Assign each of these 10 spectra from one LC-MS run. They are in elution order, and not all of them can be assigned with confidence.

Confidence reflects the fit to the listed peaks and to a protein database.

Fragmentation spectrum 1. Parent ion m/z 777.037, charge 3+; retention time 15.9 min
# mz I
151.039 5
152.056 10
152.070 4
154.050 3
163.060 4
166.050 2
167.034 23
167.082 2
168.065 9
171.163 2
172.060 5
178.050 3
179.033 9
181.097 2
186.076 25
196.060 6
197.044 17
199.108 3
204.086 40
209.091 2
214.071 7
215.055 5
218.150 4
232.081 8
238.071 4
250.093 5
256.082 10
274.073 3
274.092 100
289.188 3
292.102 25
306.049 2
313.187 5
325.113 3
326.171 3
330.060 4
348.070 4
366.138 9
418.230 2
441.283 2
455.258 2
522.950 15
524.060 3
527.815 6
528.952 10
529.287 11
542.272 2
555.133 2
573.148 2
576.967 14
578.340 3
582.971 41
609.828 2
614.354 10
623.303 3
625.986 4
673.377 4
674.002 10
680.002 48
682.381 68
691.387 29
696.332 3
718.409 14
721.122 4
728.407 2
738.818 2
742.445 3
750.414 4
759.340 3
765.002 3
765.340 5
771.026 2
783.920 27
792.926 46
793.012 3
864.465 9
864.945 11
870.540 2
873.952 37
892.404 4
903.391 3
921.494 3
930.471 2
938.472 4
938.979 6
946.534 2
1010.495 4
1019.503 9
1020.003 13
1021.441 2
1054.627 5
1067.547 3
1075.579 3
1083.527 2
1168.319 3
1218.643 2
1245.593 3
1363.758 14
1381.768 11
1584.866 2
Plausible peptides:
1. EPTPSKKPVEAAK with O-linked sugar of composition HexNAc1Hex1NeuAc2 (+947.323 Da); the site is not settled [very likely]
Peaks accounted for:
168.065  ox HexNAc-2H2O
186.076  ox HexNAc-H2O
199.108  a_2
204.086  ox HexNAc
209.091  b_2-H2O
218.150  y_2
274.092  ox NeuAc-H2O
289.188  y_3
292.102  ox NeuAc
313.187  internal-PSK
326.171  internal-PVE
366.138  ox HexHexNAc
418.230  y_4
441.283  internal-PSKK
527.815  y_10^2
528.952  Y1^3
529.287  Y1^3 iso1
578.340  y_11^2
609.828  b_12-NH3^2
614.354  y_6
623.303  b_6-NH3
691.387  Y0^2
742.445  y_7
750.414  b_7-H2O
792.926  Y1^2
870.540  y_8
946.534  b_9-H2O
1054.627  y_10
1075.579  b_10-H2O
1218.643  b_12-NH3
1381.768  Y0
1584.866  Y1

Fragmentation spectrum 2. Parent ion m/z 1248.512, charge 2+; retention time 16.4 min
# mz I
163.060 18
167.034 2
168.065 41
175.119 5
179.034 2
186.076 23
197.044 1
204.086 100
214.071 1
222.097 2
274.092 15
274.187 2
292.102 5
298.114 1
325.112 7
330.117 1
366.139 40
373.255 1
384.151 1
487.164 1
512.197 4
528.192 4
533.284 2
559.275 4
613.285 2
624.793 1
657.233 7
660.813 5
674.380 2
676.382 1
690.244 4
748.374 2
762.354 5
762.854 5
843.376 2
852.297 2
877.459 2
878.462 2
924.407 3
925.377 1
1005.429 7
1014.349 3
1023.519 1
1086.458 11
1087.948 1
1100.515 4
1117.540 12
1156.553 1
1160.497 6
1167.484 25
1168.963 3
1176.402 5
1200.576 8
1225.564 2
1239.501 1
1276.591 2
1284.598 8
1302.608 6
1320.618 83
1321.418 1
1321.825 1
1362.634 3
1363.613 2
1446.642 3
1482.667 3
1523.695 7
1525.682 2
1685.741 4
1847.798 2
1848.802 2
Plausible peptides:
1. GPTNNTC[Carbamidomethyl]VVR carrying about 1378 Da of N-glycan of unsettled composition [very likely]
Peaks accounted for:
168.065  ox HexNAc-2H2O
175.119  y_1
186.076  ox HexNAc-H2O
204.086  ox HexNAc
274.187  y_2
366.139  ox HexHexNAc
373.255  y_3
528.192  ox Hex2HexNAc
533.284  y_4
559.275  Y0^2
660.813  Y1^2
748.374  y_6
762.354  Y2^2
762.854  Y2^2 iso1
843.376  Y3^2
924.407  Y4^2
1005.429  Y5^2
1117.540  Y0
1320.618  Y1
1523.695  Y2
1685.741  Y3
1847.798  Y4
1848.802  Y4 iso1

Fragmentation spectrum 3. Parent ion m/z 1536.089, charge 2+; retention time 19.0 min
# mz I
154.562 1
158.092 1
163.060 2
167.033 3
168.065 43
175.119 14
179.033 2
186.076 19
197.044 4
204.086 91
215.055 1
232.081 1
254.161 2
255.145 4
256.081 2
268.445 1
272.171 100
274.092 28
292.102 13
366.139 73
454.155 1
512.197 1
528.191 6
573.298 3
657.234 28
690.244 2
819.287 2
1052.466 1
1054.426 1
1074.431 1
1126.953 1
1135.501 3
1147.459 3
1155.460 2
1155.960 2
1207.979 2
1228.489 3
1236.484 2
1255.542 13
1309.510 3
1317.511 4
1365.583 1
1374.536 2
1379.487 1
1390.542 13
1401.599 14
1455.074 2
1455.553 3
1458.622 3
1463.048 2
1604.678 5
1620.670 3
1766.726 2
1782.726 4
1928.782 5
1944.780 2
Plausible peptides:
1. SYN[Glycan:HexNAc3Hex6Fuc1NeuAc1]DSVDPR [very likely]
Mods: an N-glycan of composition HexNAc3Hex6Fuc1NeuAc1 on N3 | Monoisotopic mass: 3070.1654 Da
Peaks accounted for:
158.092  y_1-NH3
168.065  ox HexNAc-2H2O
175.119  y_1
186.076  ox HexNAc-H2O
204.086  ox HexNAc
254.161  y_2-H2O
255.145  y_2-NH3
272.171  y_2
274.092  ox NeuAc-H2O
292.102  ox NeuAc
366.139  ox HexHexNAc
512.197  ox HexHexNAcFuc
528.191  ox Hex2HexNAc
573.298  y_5
657.234  ox HexHexNAcNeuAc
1052.466  Y0
1255.542  Y1
1401.599  Y1+Fuc
1458.622  Y2
1604.678  Y2+Fuc
1620.670  Y3
1782.726  Y4
1944.780  Y5

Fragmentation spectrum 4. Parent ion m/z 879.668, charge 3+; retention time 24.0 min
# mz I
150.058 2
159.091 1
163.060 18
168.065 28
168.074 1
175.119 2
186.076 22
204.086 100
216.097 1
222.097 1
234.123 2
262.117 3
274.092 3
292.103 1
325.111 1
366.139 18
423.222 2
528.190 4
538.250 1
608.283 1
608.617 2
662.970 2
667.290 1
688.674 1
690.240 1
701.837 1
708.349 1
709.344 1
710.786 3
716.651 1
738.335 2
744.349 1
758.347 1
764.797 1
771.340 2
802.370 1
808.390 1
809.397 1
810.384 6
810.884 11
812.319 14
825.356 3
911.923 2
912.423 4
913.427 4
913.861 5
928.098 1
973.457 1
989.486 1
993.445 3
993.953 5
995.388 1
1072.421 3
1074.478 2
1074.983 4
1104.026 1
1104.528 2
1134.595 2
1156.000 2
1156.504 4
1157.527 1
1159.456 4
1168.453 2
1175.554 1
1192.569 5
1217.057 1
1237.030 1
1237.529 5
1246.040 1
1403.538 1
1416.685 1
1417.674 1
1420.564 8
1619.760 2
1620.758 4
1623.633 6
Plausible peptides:
1. NFSSC[Carbamidomethyl]SAEDFEK, glycosylated (about 1216 Da of glycan, composition uncertain) [very likely]
Peaks accounted for:
168.065  ox HexNAc-2H2O
186.076  ox HexNAc-H2O
204.086  ox HexNAc
234.123  a_2
262.117  b_2
366.139  ox HexHexNAc
423.222  y_3
528.190  ox Hex2HexNAc
538.250  y_4
667.290  y_5
710.786  Y0^2
738.335  y_6
812.319  Y1^2
825.356  y_7
913.861  Y2^2
1072.421  y_9
1159.456  y_10
1420.564  Y0
1623.633  Y1

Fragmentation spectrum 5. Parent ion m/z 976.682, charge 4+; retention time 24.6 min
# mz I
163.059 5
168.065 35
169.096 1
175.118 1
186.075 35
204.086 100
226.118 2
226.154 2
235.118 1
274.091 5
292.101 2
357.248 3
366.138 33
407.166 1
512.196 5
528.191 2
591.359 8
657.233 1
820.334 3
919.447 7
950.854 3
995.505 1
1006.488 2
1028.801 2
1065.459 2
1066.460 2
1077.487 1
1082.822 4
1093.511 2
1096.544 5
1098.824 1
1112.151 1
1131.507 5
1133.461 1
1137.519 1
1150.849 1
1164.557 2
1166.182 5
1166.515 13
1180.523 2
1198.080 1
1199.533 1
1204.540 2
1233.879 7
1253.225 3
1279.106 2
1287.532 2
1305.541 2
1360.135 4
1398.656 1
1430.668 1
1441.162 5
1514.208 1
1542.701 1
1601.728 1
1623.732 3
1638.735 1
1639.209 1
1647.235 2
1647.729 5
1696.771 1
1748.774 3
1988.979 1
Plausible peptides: none found

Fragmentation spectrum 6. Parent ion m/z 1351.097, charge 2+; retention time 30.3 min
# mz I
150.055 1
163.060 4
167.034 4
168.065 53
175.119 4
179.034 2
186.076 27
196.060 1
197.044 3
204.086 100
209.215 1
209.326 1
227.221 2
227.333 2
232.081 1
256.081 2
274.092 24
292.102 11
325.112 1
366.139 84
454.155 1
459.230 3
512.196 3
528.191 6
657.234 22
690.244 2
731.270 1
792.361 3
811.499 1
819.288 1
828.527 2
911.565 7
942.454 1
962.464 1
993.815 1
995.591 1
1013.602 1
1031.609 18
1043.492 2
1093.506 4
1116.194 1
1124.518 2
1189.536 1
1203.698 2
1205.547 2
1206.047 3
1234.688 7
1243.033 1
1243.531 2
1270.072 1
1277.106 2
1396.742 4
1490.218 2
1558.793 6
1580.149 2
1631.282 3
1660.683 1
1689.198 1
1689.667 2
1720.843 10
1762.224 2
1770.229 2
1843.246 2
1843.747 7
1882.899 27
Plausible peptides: not identified

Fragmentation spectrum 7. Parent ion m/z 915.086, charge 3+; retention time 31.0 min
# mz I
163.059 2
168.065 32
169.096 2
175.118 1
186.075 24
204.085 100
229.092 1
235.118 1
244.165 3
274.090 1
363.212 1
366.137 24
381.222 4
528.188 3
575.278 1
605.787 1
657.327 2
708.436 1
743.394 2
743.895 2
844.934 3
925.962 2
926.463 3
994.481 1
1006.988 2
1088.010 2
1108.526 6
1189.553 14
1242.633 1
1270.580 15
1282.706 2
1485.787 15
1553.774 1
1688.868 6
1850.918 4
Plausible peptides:
1. AEFN[Glycan:HexNAc4Hex4]ITLIHPK [very likely]
Mods: an N-glycan of composition HexNAc4Hex4 on N4 | Monoisotopic mass: 2742.2369 Da
Peaks accounted for:
168.065  ox HexNAc-2H2O
186.075  ox HexNAc-H2O
204.085  ox HexNAc
235.118  internal-HP
244.165  y_2
363.212  y_3-H2O
366.137  ox HexHexNAc
381.222  y_3
528.188  ox Hex2HexNAc
575.278  b_5
708.436  y_6
743.394  Y1^2
743.895  Y1^2 iso1
844.934  Y2^2
925.962  Y3^2
926.463  Y3^2 iso1
1006.988  Y4^2
1088.010  Y5^2
1282.706  Y0
1485.787  Y1
1688.868  Y2
1850.918  Y3

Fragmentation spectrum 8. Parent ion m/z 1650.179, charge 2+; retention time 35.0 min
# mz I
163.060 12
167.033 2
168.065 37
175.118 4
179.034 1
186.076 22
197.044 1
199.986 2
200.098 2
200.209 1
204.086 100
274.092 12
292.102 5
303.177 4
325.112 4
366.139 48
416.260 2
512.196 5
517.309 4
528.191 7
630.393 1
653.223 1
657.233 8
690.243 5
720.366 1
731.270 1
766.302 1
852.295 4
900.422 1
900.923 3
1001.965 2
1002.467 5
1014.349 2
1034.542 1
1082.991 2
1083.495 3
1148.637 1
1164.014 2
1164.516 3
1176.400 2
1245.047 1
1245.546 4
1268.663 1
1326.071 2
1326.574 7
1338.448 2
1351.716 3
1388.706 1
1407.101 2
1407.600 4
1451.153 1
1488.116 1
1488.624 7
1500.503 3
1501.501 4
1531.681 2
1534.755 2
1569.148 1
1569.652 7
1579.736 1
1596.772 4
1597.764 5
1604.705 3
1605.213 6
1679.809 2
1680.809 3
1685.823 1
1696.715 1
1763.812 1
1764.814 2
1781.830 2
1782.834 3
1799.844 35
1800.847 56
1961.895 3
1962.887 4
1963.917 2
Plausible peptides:
1. DMSDGFISNLTIQR plus an N-glycan near 1703 Da; its composition is open [very likely]
Peaks accounted for:
168.065  ox HexNAc-2H2O
175.118  y_1
186.076  ox HexNAc-H2O
204.086  ox HexNAc
303.177  y_2
366.139  ox HexHexNAc
416.260  y_3
517.309  y_4
528.191  ox Hex2HexNAc
630.393  y_5
653.223  b_6
766.302  b_7
900.422  Y1^2
900.923  Y1^2 iso1
1001.965  Y2^2
1002.467  Y2^2 iso1
1082.991  Y3^2
1083.495  Y3^2 iso1
1148.637  y_10
1164.014  Y4^2
1164.516  Y4^2 iso1
1245.047  Y5^2
1245.546  Y5^2 iso1
1596.772  Y0
1597.764  Y0 iso1
1799.844  Y1
1800.847  Y1 iso1

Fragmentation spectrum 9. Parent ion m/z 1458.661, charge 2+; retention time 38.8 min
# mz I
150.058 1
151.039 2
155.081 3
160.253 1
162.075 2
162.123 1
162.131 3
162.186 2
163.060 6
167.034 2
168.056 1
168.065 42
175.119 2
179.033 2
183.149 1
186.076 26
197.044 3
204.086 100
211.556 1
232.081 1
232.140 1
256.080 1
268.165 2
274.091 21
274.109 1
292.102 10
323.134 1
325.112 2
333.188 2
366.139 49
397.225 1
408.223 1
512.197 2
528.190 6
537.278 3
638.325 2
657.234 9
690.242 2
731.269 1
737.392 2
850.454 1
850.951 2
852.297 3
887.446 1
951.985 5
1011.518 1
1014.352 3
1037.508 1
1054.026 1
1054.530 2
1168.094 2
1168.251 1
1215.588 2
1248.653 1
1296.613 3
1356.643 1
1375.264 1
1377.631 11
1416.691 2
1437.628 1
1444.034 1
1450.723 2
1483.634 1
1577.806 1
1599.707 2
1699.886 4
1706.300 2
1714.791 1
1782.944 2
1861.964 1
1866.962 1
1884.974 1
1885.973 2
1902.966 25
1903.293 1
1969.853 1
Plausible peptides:
1. GPLANPIWNVTGFTGR with an N-glycan of about 1216 Da, composition not settled [very likely]
Peaks accounted for:
155.081  b_2
168.065  ox HexNAc-2H2O
175.119  y_1
186.076  ox HexNAc-H2O
204.086  ox HexNAc
232.140  y_2
268.165  b_3
333.188  y_3
366.139  ox HexHexNAc
397.225  internal-PIW
528.190  ox Hex2HexNAc
537.278  y_5
638.325  y_6
737.392  y_7
850.454  Y0^2
850.951  Y0^2 iso1
951.985  Y1^2
1037.508  y_9
1215.588  Y4^2
1296.613  Y5^2
1699.886  Y0
1902.966  Y1

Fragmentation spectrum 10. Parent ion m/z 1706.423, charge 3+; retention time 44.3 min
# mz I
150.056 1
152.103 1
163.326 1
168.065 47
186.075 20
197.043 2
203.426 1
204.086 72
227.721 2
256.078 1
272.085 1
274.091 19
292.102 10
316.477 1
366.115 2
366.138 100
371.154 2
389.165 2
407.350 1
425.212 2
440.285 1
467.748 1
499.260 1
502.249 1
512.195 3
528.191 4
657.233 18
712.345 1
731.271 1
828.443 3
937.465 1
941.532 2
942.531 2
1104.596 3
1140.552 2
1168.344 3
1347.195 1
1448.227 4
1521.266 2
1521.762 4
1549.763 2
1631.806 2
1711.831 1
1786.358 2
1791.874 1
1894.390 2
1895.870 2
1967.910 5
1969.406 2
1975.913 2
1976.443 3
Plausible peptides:
1. SDSVILNVLYGPDAPTISPLN[Glycan:HexNAc5Hex6Fuc1NeuAc1]TSYR [very likely]
Mods: an N-glycan of composition HexNAc5Hex6Fuc1NeuAc1 on N21 | Monoisotopic mass: 5116.2427 Da
Peaks accounted for:
168.065  ox HexNAc-2H2O
186.075  ox HexNAc-H2O
204.086  ox HexNAc
272.085  b_3-H2O
274.091  ox NeuAc-H2O
292.102  ox NeuAc
366.138  ox HexHexNAc
371.154  b_4-H2O
389.165  b_4
425.212  y_3
440.285  internal-VILN
502.249  b_5
512.195  ox HexHexNAcFuc
528.191  ox Hex2HexNAc
657.233  ox HexHexNAcNeuAc
712.345  b_7-NH3
828.443  b_8
937.465  y_8
941.532  b_9
942.531  b_9 iso1
1104.596  b_10
1448.227  Y1^2
1521.266  Y1+Fuc^2
1521.762  Y1+Fuc^2 iso1
1549.763  Y2^2
1711.831  Y4^2

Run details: Cleavage enzyme: trypsin. Precursor fragmentation: HCD.